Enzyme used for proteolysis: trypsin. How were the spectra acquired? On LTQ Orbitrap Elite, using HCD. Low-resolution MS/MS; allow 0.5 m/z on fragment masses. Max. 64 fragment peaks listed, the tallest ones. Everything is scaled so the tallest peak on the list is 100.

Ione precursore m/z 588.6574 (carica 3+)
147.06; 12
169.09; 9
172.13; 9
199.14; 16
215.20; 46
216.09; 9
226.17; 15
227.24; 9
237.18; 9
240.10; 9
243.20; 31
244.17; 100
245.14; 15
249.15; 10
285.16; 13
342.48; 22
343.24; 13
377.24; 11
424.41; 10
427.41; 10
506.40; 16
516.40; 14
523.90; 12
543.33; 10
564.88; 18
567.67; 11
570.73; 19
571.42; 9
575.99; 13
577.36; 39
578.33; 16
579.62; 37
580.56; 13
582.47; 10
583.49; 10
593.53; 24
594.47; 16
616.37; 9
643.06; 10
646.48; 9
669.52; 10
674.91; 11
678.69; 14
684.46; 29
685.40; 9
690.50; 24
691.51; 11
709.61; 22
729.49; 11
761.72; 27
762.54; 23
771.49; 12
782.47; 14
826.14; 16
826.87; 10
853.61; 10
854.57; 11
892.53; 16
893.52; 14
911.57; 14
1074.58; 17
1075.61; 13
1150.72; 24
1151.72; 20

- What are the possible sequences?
  LENEKPVTYLAYVPK
Probability: 0.99
Competing matches: none close

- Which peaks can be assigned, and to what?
  y2: 244.17
a2: 215.20
y5: 577.36
b2: 243.20
y13^2: 761.72
y10: 1150.72
y6: 690.50
y10+i: 1151.72
b9: 1074.58
y14^2: 826.14
y5+i: 578.33
y4: 506.40
y2-H2O or b2-NH3: 226.17
b8: 911.57
y10^2: 575.99
b9+i: 1075.61
y1: 147.06
y6+i: 691.51
y7^2: 427.41
y7: 853.61

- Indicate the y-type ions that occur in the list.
  y1, y2, y4, y5, y6, y7, y10, y13 and y14.